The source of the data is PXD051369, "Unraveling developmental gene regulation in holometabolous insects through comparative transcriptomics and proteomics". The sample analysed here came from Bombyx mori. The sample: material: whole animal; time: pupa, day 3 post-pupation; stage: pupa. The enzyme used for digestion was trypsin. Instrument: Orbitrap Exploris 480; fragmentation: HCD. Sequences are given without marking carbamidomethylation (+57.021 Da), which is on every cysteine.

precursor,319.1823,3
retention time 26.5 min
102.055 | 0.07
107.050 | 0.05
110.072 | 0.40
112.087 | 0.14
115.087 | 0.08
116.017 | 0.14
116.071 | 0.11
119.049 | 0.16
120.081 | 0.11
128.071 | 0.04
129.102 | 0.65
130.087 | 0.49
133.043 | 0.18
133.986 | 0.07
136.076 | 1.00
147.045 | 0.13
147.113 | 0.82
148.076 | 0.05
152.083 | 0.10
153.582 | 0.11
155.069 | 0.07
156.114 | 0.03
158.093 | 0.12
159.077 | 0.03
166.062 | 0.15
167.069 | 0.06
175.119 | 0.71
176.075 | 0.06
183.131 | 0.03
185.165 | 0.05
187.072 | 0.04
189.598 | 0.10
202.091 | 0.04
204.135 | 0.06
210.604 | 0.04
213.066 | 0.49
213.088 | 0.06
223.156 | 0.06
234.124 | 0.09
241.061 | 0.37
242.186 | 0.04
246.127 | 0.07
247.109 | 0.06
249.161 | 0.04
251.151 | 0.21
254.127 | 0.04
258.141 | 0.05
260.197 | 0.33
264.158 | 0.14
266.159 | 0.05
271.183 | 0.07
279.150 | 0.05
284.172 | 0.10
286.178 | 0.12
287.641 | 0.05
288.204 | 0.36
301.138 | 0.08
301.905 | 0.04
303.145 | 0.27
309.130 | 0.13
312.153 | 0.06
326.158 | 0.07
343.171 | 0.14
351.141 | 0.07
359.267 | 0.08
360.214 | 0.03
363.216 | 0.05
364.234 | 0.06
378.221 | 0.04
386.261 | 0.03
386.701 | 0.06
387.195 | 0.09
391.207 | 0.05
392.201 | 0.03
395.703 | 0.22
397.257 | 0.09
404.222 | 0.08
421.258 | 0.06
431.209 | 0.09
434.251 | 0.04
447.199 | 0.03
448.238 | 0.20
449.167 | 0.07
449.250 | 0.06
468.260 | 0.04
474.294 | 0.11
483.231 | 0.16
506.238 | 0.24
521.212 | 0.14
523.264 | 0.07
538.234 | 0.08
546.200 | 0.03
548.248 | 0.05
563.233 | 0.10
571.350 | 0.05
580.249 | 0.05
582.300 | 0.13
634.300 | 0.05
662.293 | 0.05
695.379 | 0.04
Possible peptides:
* NNRPDVIK (confident)
Mods: none
Elemental formula: C40H70N14O13
Theoretical neutral mass: 954.5247 Da
Precursor error: +0.4 ppm
Bond coverage: 5 of 7
Protein match: Microvitellogenin-like (A0A8R2G8D8)
Location: 93-100
Protein's organism: Bombyx mori
Observed mass: 954.525 Da
Fragment assignments: 112.087 = imm. R-NH3, 129.102 = y1-H2O, 130.087 = y1-NH3, 147.113 = y1, 242.186 = y2-H2O, 260.197 = y2, 286.178 = y5 2+, 359.267 = y3, 474.294 = y4, 571.350 = y5, 580.249 = b5-NH3
Apparently also in the isolation window: YRADCIR, 3+, precursor 318.49. Ions: 175.119 = y1, 288.204 = y2, 391.207 = b3, 448.238 = y3, 506.238 = b4, 634.300 = y5